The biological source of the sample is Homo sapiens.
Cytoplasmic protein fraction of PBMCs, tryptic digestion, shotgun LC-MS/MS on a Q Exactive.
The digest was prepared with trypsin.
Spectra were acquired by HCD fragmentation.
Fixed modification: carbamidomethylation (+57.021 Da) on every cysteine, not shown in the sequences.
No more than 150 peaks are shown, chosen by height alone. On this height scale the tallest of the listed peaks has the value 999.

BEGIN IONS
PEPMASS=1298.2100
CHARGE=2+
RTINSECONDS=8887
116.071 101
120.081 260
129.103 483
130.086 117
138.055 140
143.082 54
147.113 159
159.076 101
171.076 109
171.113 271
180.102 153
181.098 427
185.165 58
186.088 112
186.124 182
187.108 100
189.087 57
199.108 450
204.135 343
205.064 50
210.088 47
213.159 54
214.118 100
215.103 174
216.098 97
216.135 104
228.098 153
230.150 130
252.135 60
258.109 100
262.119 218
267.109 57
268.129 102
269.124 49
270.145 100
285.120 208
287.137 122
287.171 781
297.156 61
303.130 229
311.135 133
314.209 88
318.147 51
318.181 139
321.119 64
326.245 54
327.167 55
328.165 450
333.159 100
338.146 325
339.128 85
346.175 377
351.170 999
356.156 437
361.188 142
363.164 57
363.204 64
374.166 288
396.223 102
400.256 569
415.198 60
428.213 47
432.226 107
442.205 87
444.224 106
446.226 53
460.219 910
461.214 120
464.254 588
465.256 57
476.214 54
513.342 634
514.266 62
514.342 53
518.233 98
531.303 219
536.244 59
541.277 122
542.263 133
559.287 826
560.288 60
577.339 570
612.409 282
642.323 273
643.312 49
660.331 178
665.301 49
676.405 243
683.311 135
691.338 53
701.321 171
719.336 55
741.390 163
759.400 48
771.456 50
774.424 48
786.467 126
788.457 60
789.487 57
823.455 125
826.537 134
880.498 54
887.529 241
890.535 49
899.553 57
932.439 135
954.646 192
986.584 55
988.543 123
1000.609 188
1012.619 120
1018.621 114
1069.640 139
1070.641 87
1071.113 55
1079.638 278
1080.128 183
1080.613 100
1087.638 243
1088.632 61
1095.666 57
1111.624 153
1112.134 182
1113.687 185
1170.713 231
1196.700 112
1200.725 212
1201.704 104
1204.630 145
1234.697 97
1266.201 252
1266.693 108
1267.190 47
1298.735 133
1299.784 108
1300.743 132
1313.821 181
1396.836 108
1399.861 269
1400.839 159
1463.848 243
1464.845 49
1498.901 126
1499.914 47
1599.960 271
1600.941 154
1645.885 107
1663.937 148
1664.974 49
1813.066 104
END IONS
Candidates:
- STGGAPTFNVTVTKTDKTLVLLM[Oxidation]GK | 0.99
Formula: C114H195N29O37S; Calculated monoisotopic mass: 2594.3989 Da; Matched intensity: 58%; Source protein: Profilin-1 (PFN1, P07737); Location: 92-116; Taxon: Homo sapiens; Measured neutral mass: 2594.405 Da; Order not shown by the fragments: S1-T2, P6-F8, N9-V10, T11-V12, T13-K14, T15-D16
Fragment ions: [(147.11, "y1"), (204.14, "y2"), (351.17, "y3"), (464.25, "y4"), (577.34, "y5"), (676.41, "y6"), (789.49, "y7"), (890.54, "y8"), (1018.62, "y9"), (1234.70, "y11"), (1463.85, "y13"), (1663.94, "y15"), (1111.62, "y20^2+"), (189.09, "b2"), (303.13, "b4"), (374.17, "b5"), (719.34, "b8"), (932.44, "b10"), (129.10, "y1-H2O"), (130.09, "y1-NH3"), (186.12, "y2-H2O"), (187.11, "y2-NH3"), (287.17, "y3-CH4SO"), (333.16, "y3-H2O"), (400.26, "y4-CH4SO"), (513.34, "y5-CH4SO"), (612.41, "y6-CH4SO"), (826.54, "y8-CH4SO"), (1000.61, "y9-H2O"), (1170.71, "y11-CH4SO"), (1599.96, "y15-CH4SO"), (1813.07, "y17-CH4SO"), (171.08, "b2-H2O"), (228.10, "b3-H2O"), (285.12, "b4-H2O"), (356.16, "b5-H2O"), (701.32, "b8-H2O"), (691.34, "a8"), (1266.20, "parent-CH4SO^2+"), (186.09, "int GGA"), (216.10, "int TGG"), (252.14, "int APT-H2O"), (270.15, "int APT"), (287.14, "int TGGA"), (314.21, "int TLV"), (318.15, "int LM[Oxidation]G"), (326.25, "int LVL"), (327.17, "int GAPT"), (328.17, "int PTF-H2O"), (346.18, "int PTF"), (361.19, "int FNV"), (363.16, "int TFN"), (446.23, "int TKTD"), (460.22, "int PTFN"), (559.29, "int PTFNV"), (660.33, "int PTFNVT"), (120.08, "imm(F)"), (465.26, "y4 isotope"), (514.34, "y5-CH4SO isotope"), (560.29, "int PTFNV isotope"), (1112.13, "y20^2+ isotope"), (1266.69, "parent-CH4SO^2+ isotope"), (1267.19, "parent-CH4SO^2+ 2nd isotope"), (1464.85, "y13 isotope")]